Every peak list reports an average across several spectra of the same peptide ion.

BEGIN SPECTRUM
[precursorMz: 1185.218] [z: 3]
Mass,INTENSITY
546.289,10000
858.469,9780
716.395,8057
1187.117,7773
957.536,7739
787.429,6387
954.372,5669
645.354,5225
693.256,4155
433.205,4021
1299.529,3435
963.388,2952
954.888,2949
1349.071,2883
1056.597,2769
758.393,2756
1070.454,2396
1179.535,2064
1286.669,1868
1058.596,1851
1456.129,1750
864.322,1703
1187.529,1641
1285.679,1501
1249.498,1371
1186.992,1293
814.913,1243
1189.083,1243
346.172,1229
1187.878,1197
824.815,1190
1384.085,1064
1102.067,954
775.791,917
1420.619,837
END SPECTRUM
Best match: GC(cam)TTC(cam)IGNSGDLDESVSTAITENDVVAAAVLSGNR (90%)
Theoretical neutral mass: 3552.6308 Da
Backbone bonds with an ion: 15 of 34
Fragment annotation: y3 = 346.172 | y4 = 433.205 | y5 = 546.289 | y6 = 645.354 | b6 = 693.256 | y7 = 716.395 | y15(2+) = 758.393 | y8 = 787.429 | y16(2+) = 814.913 | y9 = 858.469 | b8 = 864.322 | y10 = 957.536 | y11 = 1056.597 | y22(2+) = 1102.067 | p-NH3(3+) = 1179.535 | y13 = 1285.679 | y13 isotope = 1286.669

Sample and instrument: The analysed material came from Zea mays. Tandem mass spectra were obtained by CID.